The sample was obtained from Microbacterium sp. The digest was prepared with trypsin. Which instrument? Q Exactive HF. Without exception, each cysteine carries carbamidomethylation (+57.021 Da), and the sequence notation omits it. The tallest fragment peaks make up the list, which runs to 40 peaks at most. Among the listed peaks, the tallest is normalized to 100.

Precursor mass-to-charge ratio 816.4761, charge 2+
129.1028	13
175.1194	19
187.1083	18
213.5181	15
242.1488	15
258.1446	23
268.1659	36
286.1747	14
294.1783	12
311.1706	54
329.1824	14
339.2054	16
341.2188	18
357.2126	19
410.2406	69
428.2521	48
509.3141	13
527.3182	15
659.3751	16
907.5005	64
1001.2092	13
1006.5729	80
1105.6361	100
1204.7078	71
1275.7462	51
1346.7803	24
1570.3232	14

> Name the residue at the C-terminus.
Lysine, K.

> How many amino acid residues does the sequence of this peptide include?
Length: 15 residues.

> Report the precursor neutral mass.
1630.938 Da, where the mass equals 2 times (m/z − 1.00728).

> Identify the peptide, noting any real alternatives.
#1 VSVAAVVVTFNRLEK: 0.99

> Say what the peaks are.
m/z 1105.6361: y9
m/z 1006.5729: y8
m/z 1204.7078: y10
m/z 410.2406: b5-H2O
m/z 907.5005: y7
m/z 1275.7462: y11
m/z 428.2521: b5
m/z 268.1659: b3-H2O
m/z 1346.7803: y12
m/z 258.1446: y2-H2O
m/z 357.2126: b4
m/z 341.2188: internal VAAV
m/z 187.1083: b2
m/z 659.3751: y5
m/z 339.2054: b4-H2O
m/z 527.3182: b6
m/z 242.1488: internal VAA
m/z 329.1824: internal SVAA
m/z 286.1747: b3
m/z 129.1028: y1-H2O
m/z 509.3141: b6-H2O

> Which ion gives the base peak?
At m/z 1105.6361: y9, corresponding to the last 9 residues (VVTFNRLEK), charge 1+.

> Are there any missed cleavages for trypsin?
Number missed: 1, directly after R12.

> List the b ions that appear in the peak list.
b2, b3, b4, b5 and b6.

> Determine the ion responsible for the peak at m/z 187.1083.
Peak at m/z 187.1083, assigned b2: the first 2 residues (VS), charge 1+.